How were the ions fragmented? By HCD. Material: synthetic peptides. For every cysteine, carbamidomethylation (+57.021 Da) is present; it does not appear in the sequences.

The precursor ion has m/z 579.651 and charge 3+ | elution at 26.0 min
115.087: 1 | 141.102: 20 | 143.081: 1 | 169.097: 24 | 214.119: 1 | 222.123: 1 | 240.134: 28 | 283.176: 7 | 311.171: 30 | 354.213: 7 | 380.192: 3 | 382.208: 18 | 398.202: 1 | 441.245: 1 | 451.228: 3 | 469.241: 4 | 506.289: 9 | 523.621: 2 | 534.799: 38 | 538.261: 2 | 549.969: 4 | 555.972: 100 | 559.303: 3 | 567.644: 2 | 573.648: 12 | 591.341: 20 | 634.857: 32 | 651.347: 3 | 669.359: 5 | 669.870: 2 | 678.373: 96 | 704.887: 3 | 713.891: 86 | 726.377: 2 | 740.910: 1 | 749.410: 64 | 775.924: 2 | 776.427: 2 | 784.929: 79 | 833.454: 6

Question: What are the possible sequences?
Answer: {"APAAASSLGPVSTAGRAPR": "secure, 99%"}

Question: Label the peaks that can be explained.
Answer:
- y18 3+, 555.972
- y14 2+, 678.373
- y15 2+, 713.891
- y17 2+, 784.929
- y16 2+, 749.410
- y11 2+, 534.799
- y13 2+, 634.857
- b4, 311.171
- b3, 240.134
- b2, 169.097
- y12 2+, 591.341
- a2, 141.102
- b5, 382.208
- prec-H2O 3+, 573.648
- y10 2+, 506.289
- a4, 283.176
- a5, 354.213
- y18 2+, 833.454
- b8, 669.359
- b6, 469.241
- y15-H2O 2+, 704.887
- b8-H2O, 651.347
- b6-H2O, 451.228
- b7-H2O, 538.261
- y17-H2O 2+ M+1, 776.427
- y17-H2O 2+, 775.924
- y17 3+, 523.621
- b9, 726.377
- internal PAAAS, 398.202
- b3-H2O, 222.123
- internal AA-CO, 115.087
- internal AA, 143.081
- internal AAA, 214.119
- a6, 441.245